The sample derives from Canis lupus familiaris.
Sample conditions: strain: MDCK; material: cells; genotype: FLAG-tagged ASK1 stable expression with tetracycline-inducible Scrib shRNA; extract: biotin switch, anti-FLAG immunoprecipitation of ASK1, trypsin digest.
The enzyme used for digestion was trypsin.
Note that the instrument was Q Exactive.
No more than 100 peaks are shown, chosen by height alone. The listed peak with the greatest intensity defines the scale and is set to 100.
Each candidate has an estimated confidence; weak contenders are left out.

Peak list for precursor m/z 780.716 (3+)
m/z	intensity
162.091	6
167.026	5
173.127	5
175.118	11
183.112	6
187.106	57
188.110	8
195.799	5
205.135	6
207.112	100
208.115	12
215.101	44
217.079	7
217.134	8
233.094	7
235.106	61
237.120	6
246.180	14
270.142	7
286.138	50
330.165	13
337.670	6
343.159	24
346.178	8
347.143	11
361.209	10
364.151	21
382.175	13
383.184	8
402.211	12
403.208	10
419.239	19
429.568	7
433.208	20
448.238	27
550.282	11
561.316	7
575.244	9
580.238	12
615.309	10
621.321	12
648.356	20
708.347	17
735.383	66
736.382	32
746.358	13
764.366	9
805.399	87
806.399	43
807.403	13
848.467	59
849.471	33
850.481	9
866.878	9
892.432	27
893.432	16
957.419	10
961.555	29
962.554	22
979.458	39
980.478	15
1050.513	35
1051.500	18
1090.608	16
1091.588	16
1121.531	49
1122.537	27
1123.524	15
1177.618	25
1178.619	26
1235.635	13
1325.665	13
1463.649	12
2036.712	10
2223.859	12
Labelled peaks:
y1 +R	175.12
y3 +PF	419.24
y4 +M	550.28
y5 +A	621.32
y6 +S	708.35
y7 +P	805.40
y7²⁺	403.21
y8 +S	892.43
y9 +S	979.46
y10 +A	1050.51
y11 +A	1121.53
b2 +DV	215.10
b3 +A	286.14
b4 +F	433.21
b7 +VTM	764.37
y3-NH3	402.21
b6-H2O	615.31
b7-H2O	746.36
a2	187.11
LND internal	343.16
TML internal	346.18
a2 13C	188.11
y7 13C	806.40
y7 13C2	807.40
y8 13C	893.43
y11 13C	1122.54
Proposed peptide: DVAFVTMLNDIAASSPSAMPFR
ID confidence: 99%
Other candidates: none found
Mods: none
Chemical formula: C103H162N26O32S2
Calculated mass: 2339.1290 Da
Share of listed intensity explained: 43%
Cleavages seen: 14 of 21
Measured neutral mass: 2339.126 Da
Order taken from the database: D1-V2, V5-M7, L8-I11, P20-F21